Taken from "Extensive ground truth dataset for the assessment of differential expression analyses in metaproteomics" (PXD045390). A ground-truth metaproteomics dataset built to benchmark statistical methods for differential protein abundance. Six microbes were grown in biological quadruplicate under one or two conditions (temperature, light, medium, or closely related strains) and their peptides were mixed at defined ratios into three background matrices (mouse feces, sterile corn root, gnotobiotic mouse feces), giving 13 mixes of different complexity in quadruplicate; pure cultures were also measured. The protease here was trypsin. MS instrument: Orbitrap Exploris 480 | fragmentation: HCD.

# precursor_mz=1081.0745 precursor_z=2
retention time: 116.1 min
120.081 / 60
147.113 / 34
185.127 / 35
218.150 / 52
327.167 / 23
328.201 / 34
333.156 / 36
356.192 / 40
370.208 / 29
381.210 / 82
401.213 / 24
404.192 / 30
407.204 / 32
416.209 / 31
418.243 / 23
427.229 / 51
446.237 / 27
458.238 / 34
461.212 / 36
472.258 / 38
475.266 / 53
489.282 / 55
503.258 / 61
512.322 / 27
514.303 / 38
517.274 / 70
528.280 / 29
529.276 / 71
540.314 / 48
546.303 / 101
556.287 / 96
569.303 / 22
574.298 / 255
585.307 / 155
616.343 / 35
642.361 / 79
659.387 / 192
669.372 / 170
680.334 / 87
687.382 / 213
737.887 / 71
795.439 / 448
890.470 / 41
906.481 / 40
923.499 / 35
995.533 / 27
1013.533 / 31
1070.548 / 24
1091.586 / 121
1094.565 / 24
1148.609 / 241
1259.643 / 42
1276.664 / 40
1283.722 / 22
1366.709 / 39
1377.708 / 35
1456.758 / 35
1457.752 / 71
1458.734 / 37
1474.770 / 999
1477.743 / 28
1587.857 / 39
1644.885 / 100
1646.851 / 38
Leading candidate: ALFGGAGLPTQGPAQPIGFYAK [99%]
Modified residues: none
Formula: C102H153N25O27
Monoisotopic mass: 2160.1368 Da
Precursor error: -1.1 ppm
Intensity explained: 79%
Taxon: Rhizobium johnstonii
Order taken from the database: A1-L2, F3-G5, P13-A14, P16-I17
Interpreted peaks: y(14) at 1474.770, y(7) at 795.439, b(7) at 574.298, y(11) at 1148.609, b(8) at 687.382, a(8) at 659.387, b(8)-H2O at 669.372, y(5) at 585.307, y(10) at 1091.586, a(7) at 546.303, y(16) at 1644.885, b(7)-H2O at 556.287, y(3) at 381.210, y(14)^2 at 737.887, y(14)-NH3 at 1457.752, b(6) at 517.274, immonium F at 120.081, a(6) at 489.282, y(2) at 218.150, y(12)-NH3 at 1259.643, y(8)-NH3 at 906.481, y(12) at 1276.664, b(15) at 1366.709, y(15) at 1587.857, int. FGGA at 333.156, y(8) at 923.499, y(13) at 1377.708, b(2) at 185.127, y(14)-H2O at 1456.758, y(1) at 147.113, b(11) at 1013.533, y(4) at 528.280, b(11)-H2O at 995.533, b(5) at 446.237, int. PTQ at 327.167, a(5) at 418.243